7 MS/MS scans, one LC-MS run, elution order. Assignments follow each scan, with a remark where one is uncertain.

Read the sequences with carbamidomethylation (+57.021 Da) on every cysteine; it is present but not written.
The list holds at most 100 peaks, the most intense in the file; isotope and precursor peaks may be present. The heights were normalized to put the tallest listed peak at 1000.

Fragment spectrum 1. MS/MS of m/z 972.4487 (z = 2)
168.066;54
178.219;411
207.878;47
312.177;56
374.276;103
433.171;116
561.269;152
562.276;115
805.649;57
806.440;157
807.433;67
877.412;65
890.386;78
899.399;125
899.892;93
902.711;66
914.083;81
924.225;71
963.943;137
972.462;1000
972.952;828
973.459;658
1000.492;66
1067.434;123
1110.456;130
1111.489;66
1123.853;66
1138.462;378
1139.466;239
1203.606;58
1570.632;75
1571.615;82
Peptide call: GSCERDAQYAPGYDKVK (confidence 90%)
Elemental formula: C82H126N24O29S; Mass error: -0.8 ppm; Observed mass: 1942.883 Da
Annotation: 374.276 y3, 433.171 int PGYD, 561.269 int PGYDK, 562.276 int PGYDK M+1, 806.440 y7, 890.386 b16-18(2+), 899.399 b16(2+), 963.943 prec-17(2+), 1067.434 b9, 1138.462 b10, 1139.466 b10 M+1, 1570.632 b14

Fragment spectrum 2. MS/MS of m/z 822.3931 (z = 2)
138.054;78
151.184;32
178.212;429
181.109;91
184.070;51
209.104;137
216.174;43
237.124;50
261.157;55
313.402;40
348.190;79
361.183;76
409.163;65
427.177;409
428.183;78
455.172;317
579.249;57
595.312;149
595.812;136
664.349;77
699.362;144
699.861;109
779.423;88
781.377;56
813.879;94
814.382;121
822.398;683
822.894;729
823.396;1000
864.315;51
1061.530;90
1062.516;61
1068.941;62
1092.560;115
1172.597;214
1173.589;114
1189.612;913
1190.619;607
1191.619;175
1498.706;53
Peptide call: MDAHPPRLFACSNK (confidence 90%)
Elemental formula: C70H110N22O20S2; Mass error: +0.5 ppm; Observed mass: 1642.772 Da
Annotation: 181.109 int AH-28, 209.104 int AH, 261.157 y2, 348.190 y3, 427.177 a4, 428.183 a4 M+1, 455.172 b4, 579.249 y5, 595.312 y10(2+), 595.812 y10(2+) M+1, 699.362 y12(2+), 699.861 y12(2+) M+1, 813.879 prec-17(2+), 814.382 prec-17(2+) M+1, 822.398 prec(2+), 822.894 prec(2+) M+1, 823.396 prec(2+) M+2, 1092.560 y9, 1172.597 y10-17, 1189.612 y10, 1190.619 y10 M+1, 1191.619 y10 M+2

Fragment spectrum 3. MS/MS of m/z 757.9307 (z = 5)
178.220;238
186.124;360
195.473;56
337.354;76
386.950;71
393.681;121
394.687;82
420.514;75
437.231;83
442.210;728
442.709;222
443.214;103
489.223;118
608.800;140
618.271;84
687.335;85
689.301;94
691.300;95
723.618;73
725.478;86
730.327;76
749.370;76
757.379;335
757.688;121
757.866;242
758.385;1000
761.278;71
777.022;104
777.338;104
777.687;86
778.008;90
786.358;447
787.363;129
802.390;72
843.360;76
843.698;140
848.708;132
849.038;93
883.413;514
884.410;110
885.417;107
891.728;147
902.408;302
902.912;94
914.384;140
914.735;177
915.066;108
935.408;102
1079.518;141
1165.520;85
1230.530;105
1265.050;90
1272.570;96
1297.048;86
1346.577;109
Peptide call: NVPNCGRGYHLNEEGTRCVDVDECAPPAEPCGR (confidence 60%); anything else (confidence 40%)
Observed mass: 3784.617 Da
Annotation: 186.124 a2, 393.681 y7(2+), 442.210 y8(2+), 442.709 y8(2+) M+1, 443.214 y8(2+) M+2, 489.223 y4, 618.271 y5, 689.301 y6, 777.022 b20(3+), 786.358 y7, 787.363 y7 M+1, 883.413 y8, 884.410 y8 M+1, 885.417 y8 M+2

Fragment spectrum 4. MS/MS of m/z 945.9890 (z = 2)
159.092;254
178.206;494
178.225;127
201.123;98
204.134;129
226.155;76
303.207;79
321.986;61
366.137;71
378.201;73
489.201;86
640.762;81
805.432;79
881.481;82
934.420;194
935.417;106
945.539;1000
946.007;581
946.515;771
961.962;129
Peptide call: VTGWGNLKETWTTNVGK (confidence 90%)
Elemental formula: C85H131N23O26; Mass error: -0.1 ppm; Observed mass: 1889.963 Da
Annotation: 159.092 immonium W, 201.123 b2, 204.134 y2, 303.207 y3, 805.432 y7

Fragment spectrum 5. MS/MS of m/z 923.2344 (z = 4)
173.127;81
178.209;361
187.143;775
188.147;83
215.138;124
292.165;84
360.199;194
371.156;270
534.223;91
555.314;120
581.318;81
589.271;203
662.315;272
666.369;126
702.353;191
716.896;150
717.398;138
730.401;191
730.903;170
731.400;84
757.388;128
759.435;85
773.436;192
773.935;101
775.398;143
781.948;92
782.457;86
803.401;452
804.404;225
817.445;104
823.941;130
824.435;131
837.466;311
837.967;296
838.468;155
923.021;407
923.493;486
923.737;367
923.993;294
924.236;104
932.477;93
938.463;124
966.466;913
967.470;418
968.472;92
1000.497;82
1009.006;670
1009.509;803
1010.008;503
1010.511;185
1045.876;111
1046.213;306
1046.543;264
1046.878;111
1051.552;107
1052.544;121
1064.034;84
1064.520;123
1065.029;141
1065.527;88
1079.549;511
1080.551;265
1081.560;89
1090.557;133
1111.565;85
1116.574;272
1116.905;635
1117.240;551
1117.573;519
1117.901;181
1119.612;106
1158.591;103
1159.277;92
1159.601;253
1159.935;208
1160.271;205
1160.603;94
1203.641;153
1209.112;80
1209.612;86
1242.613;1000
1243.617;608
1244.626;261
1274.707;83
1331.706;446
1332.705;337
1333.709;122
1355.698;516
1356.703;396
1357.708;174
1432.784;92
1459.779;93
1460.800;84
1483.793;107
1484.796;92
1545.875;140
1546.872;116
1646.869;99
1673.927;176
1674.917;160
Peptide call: TIKPDVRSYTITGLQPGTDYKIYLYTLNDNAR (confidence 99%)
Elemental formula: C166H261N43O52; Mass error: -0.4 ppm; Observed mass: 3688.908 Da
Annotation: 187.143 a2, 188.147 a2 M+1, 215.138 b2, 292.165 int YK, 360.199 y3, 371.156 int PGTD, 534.223 int PGTDY, 555.314 b5, 581.318 b10(2+), 589.271 y5, 662.315 int PGTDYK, 702.353 y6, 716.896 b13(2+), 717.398 b13(2+) M+1, 773.436 b14(2+), 773.935 b14(2+) M+1, 803.401 y7, 804.404 y7 M+1, 823.941 y13(2+), 824.435 y13(2+) M+1, 837.466 b15(2+), 837.967 b15(2+) M+1, 838.468 b15(2+) M+2, 966.466 y8, 967.470 y8 M+1, 968.472 y8 M+2, 1000.497 y17-17(2+), 1009.006 y17(2+), 1009.509 y17(2+) M+1, 1010.008 y17(2+) M+2, 1010.511 y17(2+) M+3, 1045.876 y27(3+), 1046.213 y27(3+) M+1, 1046.543 y27(3+) M+2, 1046.878 y27(3+) M+3, 1064.034 y18-18(2+), 1064.520 y18-17(2+), 1065.029 y18-17(2+) M+1, 1065.527 y18-17(2+) M+2, 1079.549 y9, 1080.551 y9 M+1, 1081.560 y9 M+2, 1116.574 y29(3+), 1116.905 y29(3+) M+1, 1117.240 y29(3+) M+2, 1117.573 y29(3+) M+3, 1159.277 y30(3+), 1159.601 b21-17(2+), 1242.613 y10, 1243.617 y10 M+1, 1244.626 y10 M+2, 1274.707 b11, 1355.698 y11, 1356.703 y11 M+1, 1357.708 y11 M+2, 1432.784 b13, 1483.793 y12, 1484.796 y12 M+1, 1545.875 b14, 1546.872 b14 M+1, 1646.869 y13, 1673.927 b15, 1674.917 b15 M+1

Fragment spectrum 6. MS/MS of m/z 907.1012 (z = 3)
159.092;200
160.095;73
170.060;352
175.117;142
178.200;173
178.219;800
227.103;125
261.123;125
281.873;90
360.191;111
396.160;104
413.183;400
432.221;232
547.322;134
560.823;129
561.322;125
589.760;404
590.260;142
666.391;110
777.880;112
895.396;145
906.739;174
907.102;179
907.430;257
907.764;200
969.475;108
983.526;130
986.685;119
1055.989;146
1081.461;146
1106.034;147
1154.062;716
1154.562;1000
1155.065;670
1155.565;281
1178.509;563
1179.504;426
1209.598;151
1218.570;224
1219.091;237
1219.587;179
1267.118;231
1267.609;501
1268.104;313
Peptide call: WPEPVFGRLASPGFPGEYANDQER (confidence 90%)
Elemental formula: C124H175N33O37; Mass error: -0.3 ppm; Observed mass: 2718.282 Da
Annotation: 159.092 immonium W, 175.117 y1, 227.103 int PE, 413.183 b3, 432.221 y3, 589.760 y10(2+), 590.260 y10(2+) M+1, 895.396 y7, 907.102 prec(3+), 907.430 prec(3+) M+1, 907.764 prec(3+) M+2, 969.475 b8, 1055.989 y19(2+), 1081.461 y9, 1154.062 y21(2+), 1154.562 y21(2+) M+1, 1155.065 y21(2+) M+2, 1155.565 y21(2+) M+3, 1178.509 y10, 1179.504 y10 M+1, 1209.598 y22-18(2+), 1218.570 y22(2+), 1267.118 y23(2+), 1267.609 y23(2+) M+1, 1268.104 y23(2+) M+2

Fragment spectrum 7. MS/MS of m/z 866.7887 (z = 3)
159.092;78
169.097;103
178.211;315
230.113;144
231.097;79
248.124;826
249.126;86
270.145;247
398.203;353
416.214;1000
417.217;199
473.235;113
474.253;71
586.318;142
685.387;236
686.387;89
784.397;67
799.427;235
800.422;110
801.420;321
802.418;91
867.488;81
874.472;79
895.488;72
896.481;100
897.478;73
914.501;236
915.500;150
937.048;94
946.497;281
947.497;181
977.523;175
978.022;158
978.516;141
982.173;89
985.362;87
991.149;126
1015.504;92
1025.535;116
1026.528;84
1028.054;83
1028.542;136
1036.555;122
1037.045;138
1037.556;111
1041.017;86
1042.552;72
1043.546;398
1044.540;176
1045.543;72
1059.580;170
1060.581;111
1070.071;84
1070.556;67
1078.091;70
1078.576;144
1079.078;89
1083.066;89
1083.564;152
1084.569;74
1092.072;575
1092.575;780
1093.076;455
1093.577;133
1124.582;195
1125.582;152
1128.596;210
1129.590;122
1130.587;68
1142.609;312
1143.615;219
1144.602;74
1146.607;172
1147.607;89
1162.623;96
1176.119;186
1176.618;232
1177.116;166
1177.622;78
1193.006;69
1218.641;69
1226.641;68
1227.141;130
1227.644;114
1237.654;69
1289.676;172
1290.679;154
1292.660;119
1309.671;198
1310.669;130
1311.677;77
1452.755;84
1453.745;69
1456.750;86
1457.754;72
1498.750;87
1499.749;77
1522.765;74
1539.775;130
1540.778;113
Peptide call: KAGTDLVNFLSYFVELRTQPATQ (confidence 99%)
Elemental formula: C118H184N30O36; Mass error: -1.8 ppm; Observed mass: 2597.344 Da
Annotation: 169.097 int PA, 230.113 y2-18, 231.097 y2-17, 248.124 y2, 249.126 y2 M+1, 270.145 int PAT, 398.203 y4-18, 416.214 y4, 417.217 y4 M+1, 473.235 b5, 586.318 b6, 685.387 b7, 686.387 b7 M+1, 784.397 y7-17, 799.427 b8, 801.420 y7, 802.418 y7 M+1, 896.481 y8-18, 897.478 y8-18 M+1, 914.501 y8, 915.500 y8 M+1, 946.497 b9, 947.497 b9 M+1, 977.523 b17(2+), 978.022 b17(2+) M+1, 978.516 b17(2+) M+2, 1025.535 y9-18, 1028.054 b18(2+), 1042.552 b10-17, 1043.546 y9, 1044.540 y9 M+1, 1045.543 y9 M+2, 1059.580 b10, 1060.581 b10 M+1, 1083.066 b19-18(2+), 1083.564 b19-17(2+), 1092.072 b19(2+), 1092.575 b19(2+) M+1, 1093.076 b19(2+) M+2, 1093.577 b19(2+) M+3, 1128.596 b11-18, 1129.590 b11-18 M+1, 1130.587 b11-18 M+2, 1142.609 y10, 1143.615 y10 M+1, 1146.607 b11, 1147.607 b11 M+1, 1176.119 b21(2+), 1176.618 b21(2+) M+1, 1177.116 b21(2+) M+2, 1177.622 b21(2+) M+3, 1226.641 b22(2+), 1227.141 b22(2+) M+1, 1227.644 b22(2+) M+2, 1289.676 y11, 1290.679 y11 M+1, 1292.660 b12-17, 1309.671 b12, 1310.669 b12 M+1, 1311.677 b12 M+2, 1452.755 y12, 1456.750 b13, 1457.754 b13 M+1, 1522.765 y13-17, 1539.775 y13, 1540.778 y13 M+1

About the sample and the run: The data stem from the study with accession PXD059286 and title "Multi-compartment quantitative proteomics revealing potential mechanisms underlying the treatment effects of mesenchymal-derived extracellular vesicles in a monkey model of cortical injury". The biological material was derived from Macaca mulatta. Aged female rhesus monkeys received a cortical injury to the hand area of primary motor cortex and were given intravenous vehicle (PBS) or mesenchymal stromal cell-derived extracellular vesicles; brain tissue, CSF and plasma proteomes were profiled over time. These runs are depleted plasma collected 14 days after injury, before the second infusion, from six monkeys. Conditions of this sample: material: depleted plasma; health: cortical injury of primary motor cortex; time: 14 days after injury (before second infusion). Protein digestion was performed with trypsin. Setup: Orbitrap Fusion Lumos, HCD.